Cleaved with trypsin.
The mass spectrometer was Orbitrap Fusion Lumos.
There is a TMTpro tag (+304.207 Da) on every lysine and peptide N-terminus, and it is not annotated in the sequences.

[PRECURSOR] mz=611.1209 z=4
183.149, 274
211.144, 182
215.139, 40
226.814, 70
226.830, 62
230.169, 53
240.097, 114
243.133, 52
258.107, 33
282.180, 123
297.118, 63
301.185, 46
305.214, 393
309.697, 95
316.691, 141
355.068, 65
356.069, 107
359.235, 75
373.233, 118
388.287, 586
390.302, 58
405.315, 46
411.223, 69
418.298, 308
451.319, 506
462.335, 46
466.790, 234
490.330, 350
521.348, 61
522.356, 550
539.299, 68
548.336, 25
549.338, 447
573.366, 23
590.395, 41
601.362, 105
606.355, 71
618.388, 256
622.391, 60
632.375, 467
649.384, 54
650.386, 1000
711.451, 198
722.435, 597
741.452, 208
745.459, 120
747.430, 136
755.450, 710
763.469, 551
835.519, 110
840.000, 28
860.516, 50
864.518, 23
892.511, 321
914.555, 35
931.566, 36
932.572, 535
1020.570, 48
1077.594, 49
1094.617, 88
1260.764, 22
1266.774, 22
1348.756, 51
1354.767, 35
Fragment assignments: 451.32 -> y1 +K, 522.36 -> y2 +A, 722.44 -> y4 +AE, 835.52 -> y5 +L, 932.57 -> y6 +P, 466.79 -> y6^2, 711.45 -> y8^2 +GK, 840.00 -> y10^2 +EQ, 418.30 -> b1 +L, 549.34 -> b2 +M, 650.39 -> b3 +T, 763.47 -> b4 +L, 892.51 -> b5 +E, 1020.57 -> b6 +Q, 1077.59 -> b7 +G, 755.45 -> b8^2 +K, 860.52 -> b10^2 +PL, 914.56 -> y6-H2O, 632.38 -> b3-H2O, 745.46 -> b4-H2O, 390.30 -> a1, 521.35 -> a2, 622.39 -> a3, 864.52 -> a5, 183.15 -> int(PL-CO), 211.14 -> int(PL), 215.14 -> int(TL), 240.10 -> int(EQ-H2O), 243.13 -> int(LE), 258.11 -> int(EQ), 282.18 -> int(PLA), 411.22 -> int(PLAE), 462.34 -> int(GK-CO), 490.33 -> int(GK), 618.39 -> int(QGK), 747.43 -> int(EQGK), 305.21 -> intact tag
Candidates, best first:
#1 LMTLEQGKPLAEAK [very high, 99%]
Theoretical neutral mass: 2440.4545 Da; Explained intensity: 79%; Measured neutral mass: 2440.454 Da; Stretches of unproven order: A11-E12